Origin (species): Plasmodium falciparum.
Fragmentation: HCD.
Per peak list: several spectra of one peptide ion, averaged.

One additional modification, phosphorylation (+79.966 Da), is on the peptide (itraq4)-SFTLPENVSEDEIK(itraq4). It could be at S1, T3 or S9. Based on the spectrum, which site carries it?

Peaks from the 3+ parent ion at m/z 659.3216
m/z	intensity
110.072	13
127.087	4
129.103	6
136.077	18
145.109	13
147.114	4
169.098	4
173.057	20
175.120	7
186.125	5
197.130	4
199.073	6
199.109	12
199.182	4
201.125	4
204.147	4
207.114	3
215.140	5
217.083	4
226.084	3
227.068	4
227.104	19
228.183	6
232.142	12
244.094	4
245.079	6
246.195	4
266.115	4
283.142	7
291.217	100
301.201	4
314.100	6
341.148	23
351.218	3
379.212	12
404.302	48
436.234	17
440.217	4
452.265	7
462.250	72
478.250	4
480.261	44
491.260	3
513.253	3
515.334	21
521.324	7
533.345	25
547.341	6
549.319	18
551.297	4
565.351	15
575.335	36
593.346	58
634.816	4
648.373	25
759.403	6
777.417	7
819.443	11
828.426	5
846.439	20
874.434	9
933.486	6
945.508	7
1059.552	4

The answer is S9, corresponding to (itraq4)-SFTLPENVS(ph)EDEIK(itraq4). b3 at 480.261, b4 at 593.346 and b6 at 819.443: consistent with S9, not with T3. b1 at 232.142, b3 at 480.261 and b4 at 593.346 can be matched with the modification on S9, but not with it on S1.

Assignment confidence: high
Peak assignments:
* 145.109 = intact tag
* 197.130 = TL-H2O internal
* 199.109 = PE-CO internal
* 204.147 = a1
* 215.140 = TL internal
* 217.083 = ED-CO internal
* 226.084 = EN-H2O internal
* 227.068 = ED-H2O internal
* 227.104 = PE internal
* 232.142 = b1
* 244.094 = EN internal
* 245.079 = ED internal
* 291.217 = y1
* 341.148 = PEN internal
* 351.218 = a2
* 379.212 = b2
* 404.302 = y2
* 440.217 = PENV internal
* 452.265 = a3
* 462.250 = b3-H2O
* 480.261 = b3
* 515.334 = y3-H2O
* 533.345 = y3
* 565.351 = a4
* 575.335 = b4-H2O
* 593.346 = b4
* 648.373 = y4
* 759.403 = y5-H2O
* 777.417 = y5
* 819.443 = b6
* 846.439 = y6-H3PO4
* 933.486 = b7
* 945.508 = y7-H3PO4
* 1059.552 = y8-H3PO4